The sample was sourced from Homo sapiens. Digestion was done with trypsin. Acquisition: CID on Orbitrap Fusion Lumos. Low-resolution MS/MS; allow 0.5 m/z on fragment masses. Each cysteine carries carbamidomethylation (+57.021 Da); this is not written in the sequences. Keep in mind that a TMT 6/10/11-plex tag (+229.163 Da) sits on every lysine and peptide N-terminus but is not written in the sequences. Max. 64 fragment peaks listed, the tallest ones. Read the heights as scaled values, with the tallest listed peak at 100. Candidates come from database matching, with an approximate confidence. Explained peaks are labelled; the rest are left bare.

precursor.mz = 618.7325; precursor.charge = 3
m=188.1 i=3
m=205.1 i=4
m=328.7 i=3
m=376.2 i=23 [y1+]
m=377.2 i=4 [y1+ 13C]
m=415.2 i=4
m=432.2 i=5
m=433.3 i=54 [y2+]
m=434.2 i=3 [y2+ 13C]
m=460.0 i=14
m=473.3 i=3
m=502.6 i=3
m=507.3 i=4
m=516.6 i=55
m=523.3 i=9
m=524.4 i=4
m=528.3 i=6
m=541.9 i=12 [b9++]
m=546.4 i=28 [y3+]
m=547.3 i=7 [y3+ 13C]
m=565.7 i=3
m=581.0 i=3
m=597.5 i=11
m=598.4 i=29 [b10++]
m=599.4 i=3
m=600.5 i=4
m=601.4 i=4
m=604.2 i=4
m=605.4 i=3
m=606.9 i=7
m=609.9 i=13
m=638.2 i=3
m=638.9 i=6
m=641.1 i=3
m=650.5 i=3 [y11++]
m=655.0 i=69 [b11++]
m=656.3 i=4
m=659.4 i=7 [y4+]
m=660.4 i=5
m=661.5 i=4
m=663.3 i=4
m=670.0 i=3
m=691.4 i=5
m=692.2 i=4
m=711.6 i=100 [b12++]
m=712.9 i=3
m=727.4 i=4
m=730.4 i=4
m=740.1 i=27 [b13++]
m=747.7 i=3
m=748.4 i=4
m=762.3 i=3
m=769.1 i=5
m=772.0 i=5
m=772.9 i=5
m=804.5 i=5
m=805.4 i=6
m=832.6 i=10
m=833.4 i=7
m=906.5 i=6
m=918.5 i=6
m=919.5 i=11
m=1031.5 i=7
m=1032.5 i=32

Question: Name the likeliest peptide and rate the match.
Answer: {"IIVPNSTAGLIIGK": "85%", "LIVPNSTAGLIIGK": "15%"}
Mass alone cannot separate the I and L versions.

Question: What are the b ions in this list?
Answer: b9, b10, b11, b12 and b13.

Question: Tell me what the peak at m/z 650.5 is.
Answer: m/z 650.5 = y11++; the last 11 residues (PNSTAGLIIGK), charge 2+.

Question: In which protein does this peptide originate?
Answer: RNA-binding protein Nova-1 (NOVA1, P51513), residues 176 to 189 (other genes whose proteins hold it: 1).